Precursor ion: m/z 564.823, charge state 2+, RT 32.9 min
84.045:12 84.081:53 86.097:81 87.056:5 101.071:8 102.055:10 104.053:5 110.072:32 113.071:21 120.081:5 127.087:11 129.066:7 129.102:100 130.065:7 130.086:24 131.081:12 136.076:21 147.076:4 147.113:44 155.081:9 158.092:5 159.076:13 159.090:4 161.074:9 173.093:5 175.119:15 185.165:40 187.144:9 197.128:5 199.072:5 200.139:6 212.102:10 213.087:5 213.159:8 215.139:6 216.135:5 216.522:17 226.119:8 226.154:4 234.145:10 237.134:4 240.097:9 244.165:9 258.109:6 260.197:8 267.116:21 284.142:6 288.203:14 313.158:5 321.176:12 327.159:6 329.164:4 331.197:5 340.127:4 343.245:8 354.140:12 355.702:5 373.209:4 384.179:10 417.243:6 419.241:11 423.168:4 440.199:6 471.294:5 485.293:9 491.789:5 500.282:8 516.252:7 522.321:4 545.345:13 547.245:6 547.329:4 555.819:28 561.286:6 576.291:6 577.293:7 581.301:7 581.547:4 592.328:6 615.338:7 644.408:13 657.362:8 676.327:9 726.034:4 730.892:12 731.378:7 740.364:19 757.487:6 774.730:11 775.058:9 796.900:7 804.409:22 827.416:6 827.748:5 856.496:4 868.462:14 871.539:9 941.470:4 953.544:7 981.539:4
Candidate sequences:
#1 EQNLVKELR: 99%
Modifications: none | Monoisotopic mass: 1127.6299 Da | Matched intensity: 27% | Bond coverage: 7 of 8 | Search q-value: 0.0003 | Protein match: Protein HIRA (Hira, Q61666) | Neutral mass: 1127.631 Da | Order not fixed by the main ion series: E1-Q2
Assigned peaks:
- imm(E-H2O), 84.045
- imm(K-NH3), 84.081
- imm(L/I), 86.097
- imm(N), 87.056
- imm(Q), 101.071
- a1, 102.055
- y1-NH3, 158.092
- y1, 175.119
- b2-H2O, 240.097
- b2, 258.109
- y2, 288.203
- b3-H2O, 354.140
- y3, 417.243
- y8-NH3 2+, 491.789
- y4, 545.345
- parent-H2O 2+, 555.819
- y5, 644.408
- y6, 757.487
- y7, 871.539

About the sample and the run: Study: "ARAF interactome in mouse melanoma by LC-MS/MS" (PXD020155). organism=Mus musculus. Sample details: strain: NRAS-mutated mouse melanoma cells; material: cultured melanoma cells; medium: HAM F-12 with 10% fetal bovine serum; extract: anti-ARAF immunoprecipitation, on-bead tryptic digest. Enzyme used for proteolysis: trypsin. Which instrument and fragmentation? Q Exactive HF-X and HCD.